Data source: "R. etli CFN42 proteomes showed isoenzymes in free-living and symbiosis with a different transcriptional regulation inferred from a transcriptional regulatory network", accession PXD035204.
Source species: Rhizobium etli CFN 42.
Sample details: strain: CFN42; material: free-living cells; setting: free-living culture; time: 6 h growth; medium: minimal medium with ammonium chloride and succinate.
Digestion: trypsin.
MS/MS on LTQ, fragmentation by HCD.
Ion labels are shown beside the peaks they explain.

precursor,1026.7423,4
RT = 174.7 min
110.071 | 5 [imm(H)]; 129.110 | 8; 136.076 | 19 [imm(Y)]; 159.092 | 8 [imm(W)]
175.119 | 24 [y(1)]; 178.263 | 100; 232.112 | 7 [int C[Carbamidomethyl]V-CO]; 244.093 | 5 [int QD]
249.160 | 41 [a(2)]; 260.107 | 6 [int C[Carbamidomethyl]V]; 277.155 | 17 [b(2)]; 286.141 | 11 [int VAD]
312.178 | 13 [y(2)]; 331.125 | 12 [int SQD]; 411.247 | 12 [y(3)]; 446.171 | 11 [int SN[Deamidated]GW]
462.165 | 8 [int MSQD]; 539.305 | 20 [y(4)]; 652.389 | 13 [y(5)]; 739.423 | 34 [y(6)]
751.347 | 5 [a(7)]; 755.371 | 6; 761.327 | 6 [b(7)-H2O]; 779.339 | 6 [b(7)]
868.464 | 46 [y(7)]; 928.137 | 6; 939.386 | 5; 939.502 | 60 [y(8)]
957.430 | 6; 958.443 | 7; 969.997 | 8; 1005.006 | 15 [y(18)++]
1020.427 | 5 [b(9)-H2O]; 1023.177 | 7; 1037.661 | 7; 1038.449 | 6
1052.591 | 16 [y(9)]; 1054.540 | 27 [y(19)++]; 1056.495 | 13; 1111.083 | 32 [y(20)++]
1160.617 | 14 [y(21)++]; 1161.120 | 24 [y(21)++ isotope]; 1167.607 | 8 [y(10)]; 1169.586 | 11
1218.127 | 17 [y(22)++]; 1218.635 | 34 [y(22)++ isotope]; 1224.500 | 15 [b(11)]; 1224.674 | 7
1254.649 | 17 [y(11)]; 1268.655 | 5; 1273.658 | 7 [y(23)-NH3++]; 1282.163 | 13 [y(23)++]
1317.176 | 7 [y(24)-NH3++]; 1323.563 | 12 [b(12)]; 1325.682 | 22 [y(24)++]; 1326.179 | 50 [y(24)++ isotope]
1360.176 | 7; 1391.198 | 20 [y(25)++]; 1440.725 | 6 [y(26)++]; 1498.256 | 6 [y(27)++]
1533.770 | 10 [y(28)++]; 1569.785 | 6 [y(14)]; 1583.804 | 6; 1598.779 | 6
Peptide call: YIGSN[Deamidated]GWC[Carbamidomethyl]VADVMSQDVIVARPDSEVSDIAESLQVHR (strong)
Modified residues: deamidation on N5 and carbamidomethylation on C8
Chemical formula: C175H275N49O61S2
Calculated monoisotopic mass: 4102.9364 Da
Cleavages seen: 25 of 36
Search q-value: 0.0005
Organism: Rhizobium etli